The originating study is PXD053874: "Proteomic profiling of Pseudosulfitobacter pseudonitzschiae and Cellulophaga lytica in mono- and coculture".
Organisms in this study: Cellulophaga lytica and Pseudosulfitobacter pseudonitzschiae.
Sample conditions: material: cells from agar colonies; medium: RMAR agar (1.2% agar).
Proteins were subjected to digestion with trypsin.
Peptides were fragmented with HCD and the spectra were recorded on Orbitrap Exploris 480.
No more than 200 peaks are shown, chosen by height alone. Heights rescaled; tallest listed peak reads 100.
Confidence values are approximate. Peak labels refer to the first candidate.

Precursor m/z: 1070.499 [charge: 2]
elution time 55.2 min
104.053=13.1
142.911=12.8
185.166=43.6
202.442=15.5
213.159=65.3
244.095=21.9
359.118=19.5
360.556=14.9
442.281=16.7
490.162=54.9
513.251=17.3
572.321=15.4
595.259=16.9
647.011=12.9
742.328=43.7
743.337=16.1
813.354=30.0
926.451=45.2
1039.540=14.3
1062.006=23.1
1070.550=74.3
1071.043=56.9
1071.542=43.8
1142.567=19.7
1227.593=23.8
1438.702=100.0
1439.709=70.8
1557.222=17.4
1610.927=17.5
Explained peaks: 595.259 y5, 742.328 y6 +F, 813.354 y7 +A, 926.451 y8 +L, 1039.540 y9 +I, 1227.593 y11 +GM, 1438.702 y13 +PN, 213.159 b2 +VI, 185.166 a2, 1062.006 precursor-NH3^2, 244.095 internal-DQ, 359.118 internal-DQD, 490.162 internal-MDQD, 513.251 internal-PNGMI, 104.053 immonium M, 743.337 y6 iso1, 1439.709 y13 iso1
Sequences that fit:
* VIMDQDPNGMILAFADMMK (probable, 90%)
Modified residues: none | Bonds covered: 8 of 18 | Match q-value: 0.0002 | Protein's organism: Cellulophaga lytica | Residues whose order the peaks leave open: V1-I2, M3-D6, P7-N8, G9-M10, A15-K19